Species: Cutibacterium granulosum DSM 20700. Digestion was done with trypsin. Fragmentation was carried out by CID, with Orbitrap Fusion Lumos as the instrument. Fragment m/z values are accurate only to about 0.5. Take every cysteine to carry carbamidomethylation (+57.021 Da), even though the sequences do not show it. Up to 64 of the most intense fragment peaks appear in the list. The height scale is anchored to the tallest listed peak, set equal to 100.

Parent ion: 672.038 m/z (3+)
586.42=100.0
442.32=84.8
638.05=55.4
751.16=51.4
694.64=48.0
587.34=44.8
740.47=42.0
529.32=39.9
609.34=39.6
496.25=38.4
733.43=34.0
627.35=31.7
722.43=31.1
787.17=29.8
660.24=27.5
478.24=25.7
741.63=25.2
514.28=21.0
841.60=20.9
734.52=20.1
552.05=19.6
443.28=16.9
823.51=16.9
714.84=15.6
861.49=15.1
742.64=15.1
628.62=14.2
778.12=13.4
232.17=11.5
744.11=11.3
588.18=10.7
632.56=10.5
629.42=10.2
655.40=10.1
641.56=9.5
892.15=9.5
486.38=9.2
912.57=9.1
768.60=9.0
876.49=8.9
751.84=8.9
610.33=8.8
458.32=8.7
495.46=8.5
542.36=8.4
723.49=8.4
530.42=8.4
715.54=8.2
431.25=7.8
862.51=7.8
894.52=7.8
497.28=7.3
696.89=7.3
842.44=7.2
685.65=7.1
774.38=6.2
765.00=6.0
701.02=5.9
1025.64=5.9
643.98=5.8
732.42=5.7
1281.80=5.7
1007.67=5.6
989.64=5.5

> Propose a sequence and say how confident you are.
ESPTVLLTALQQFGSPLGR
Probability correct: 0.99

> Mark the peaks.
[(232.17, "y2+"), (442.32, "y4+"), (529.32, "y5+"), (586.42, "y6+"), (733.43, "y7+"), (861.49, "y8+"), (431.25, "y8++"), (989.64, "y9+"), (495.46, "y9++"), (552.05, "y10++"), (638.05, "y12++"), (694.64, "y13++"), (751.16, "y14++"), (514.28, "b5+"), (627.35, "b6+"), (740.47, "b7+"), (841.60, "b8+"), (912.57, "b9+"), (1025.64, "b10+"), (1281.80, "b12+"), (641.56, "b12++"), (714.84, "b13++"), (787.17, "b15++"), (892.15, "b17++"), (685.65, "y13-H2O++"), (496.25, "b5-H2O+"), (609.34, "b6-H2O+"), (722.43, "b7-H2O+"), (823.51, "b8-H2O+"), (894.52, "b9-H2O+"), (1007.67, "b10-H2O+"), (632.56, "b12-H2O++"), (778.12, "b15-H2O++"), (486.38, "y9-H2O++ or a5+"), (443.28, "y4+ M+1"), (497.28, "b5-H2O+ M+1"), (530.42, "y5+ M+1"), (610.33, "b6-H2O+ M+1"), (723.49, "b7-H2O+ M+1"), (734.52, "y7+ M+1"), (741.63, "b7+ M+1"), (842.44, "b8+ M+1"), (862.51, "y8+ M+1")]

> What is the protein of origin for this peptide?
Bifunctional short chain isoprenyl diphosphate synthase (H641_06438, U1FAX8), residues 229 to 247.

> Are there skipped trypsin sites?
None present.